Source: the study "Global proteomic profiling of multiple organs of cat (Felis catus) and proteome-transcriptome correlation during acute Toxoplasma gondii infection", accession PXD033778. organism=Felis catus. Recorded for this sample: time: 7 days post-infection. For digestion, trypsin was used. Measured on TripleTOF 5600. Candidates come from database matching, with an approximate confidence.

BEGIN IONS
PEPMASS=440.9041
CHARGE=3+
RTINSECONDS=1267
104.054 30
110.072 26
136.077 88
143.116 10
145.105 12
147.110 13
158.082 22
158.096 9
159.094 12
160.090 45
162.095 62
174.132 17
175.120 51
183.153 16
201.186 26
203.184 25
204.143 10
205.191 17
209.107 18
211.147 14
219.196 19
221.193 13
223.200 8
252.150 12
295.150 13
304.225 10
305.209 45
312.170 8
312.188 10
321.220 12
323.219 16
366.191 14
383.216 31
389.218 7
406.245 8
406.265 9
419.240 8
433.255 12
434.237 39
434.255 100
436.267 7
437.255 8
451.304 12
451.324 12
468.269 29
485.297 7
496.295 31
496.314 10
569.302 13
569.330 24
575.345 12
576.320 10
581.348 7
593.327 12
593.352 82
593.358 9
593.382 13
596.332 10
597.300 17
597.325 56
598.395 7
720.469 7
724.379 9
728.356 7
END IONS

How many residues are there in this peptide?
It contains 8 residues.

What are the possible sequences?
1. [iTRAQ8plex]-EYMPLAHR	very strong

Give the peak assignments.
104.054 imm. M, 110.072 imm. H, 136.077 imm. Y, 175.120 y1, 295.150 y2-NH3, 366.191 y3-NH3, 383.216 y3, 406.265 a1, 419.240 internal PLAH, 434.255 b1, 496.295 y4, 569.330 a2, 576.320 y5-NH3, 593.352 y5, 597.325 b2, 724.379 y6, 728.356 b3

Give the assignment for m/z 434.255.
The m/z 434.255 peak is b1, meaning the first residue (E), charge 1+.

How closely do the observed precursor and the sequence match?
The calculated m/z is 440.9060, so the error is -4.4 ppm.

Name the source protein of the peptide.
Indoleamine 2,3-dioxygenase 1 (IDO1, A0ABI7ZWV3), residues 301 to 308.